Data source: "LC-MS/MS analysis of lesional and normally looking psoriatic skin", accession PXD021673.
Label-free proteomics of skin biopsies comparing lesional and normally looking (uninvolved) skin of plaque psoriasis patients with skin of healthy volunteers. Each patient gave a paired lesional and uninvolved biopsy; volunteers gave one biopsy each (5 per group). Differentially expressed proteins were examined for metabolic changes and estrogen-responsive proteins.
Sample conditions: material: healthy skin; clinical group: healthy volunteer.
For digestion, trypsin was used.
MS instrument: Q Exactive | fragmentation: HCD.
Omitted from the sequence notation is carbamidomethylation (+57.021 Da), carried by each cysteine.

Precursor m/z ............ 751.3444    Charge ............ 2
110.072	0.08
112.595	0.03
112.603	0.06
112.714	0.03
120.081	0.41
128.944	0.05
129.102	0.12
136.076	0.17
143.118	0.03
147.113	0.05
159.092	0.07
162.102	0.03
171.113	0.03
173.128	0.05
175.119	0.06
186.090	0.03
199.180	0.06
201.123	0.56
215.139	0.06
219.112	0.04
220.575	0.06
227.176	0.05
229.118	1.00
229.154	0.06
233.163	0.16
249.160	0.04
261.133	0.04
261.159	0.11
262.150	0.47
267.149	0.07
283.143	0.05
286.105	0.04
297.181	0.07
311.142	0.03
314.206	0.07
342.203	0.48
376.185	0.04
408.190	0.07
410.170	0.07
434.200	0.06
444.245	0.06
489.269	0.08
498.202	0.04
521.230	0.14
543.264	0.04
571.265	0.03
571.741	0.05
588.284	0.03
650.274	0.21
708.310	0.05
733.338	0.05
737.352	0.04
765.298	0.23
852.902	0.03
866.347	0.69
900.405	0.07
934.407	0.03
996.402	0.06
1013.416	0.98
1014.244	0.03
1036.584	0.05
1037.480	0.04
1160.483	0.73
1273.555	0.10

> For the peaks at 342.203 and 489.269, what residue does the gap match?
The gap comes to 147.066. The residue that fits is phenylalanine (F), residue mass 147.068.

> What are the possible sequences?
1. DLLFFTDESGDSR (confident)

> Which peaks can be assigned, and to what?
m/z 120.081: Imm-F
m/z 175.119: y1
m/z 199.180: internal-LL-28
m/z 201.123: a2
m/z 227.176: internal-LL
m/z 229.118: b2
m/z 233.163: internal-LF-28
m/z 261.159: internal-LF
m/z 262.150: y2
m/z 314.206: a3
m/z 342.203: b3
m/z 434.200: y4
m/z 489.269: b4
m/z 498.202: y9-18^2
m/z 521.230: y5
m/z 571.741: y10-18^2
m/z 650.274: y6
m/z 765.298: y7
m/z 866.347: y8
m/z 1013.416: y9
m/z 1160.483: y10

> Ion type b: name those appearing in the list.
b2, b3 and b4.

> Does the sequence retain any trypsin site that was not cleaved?
Zero missed sites.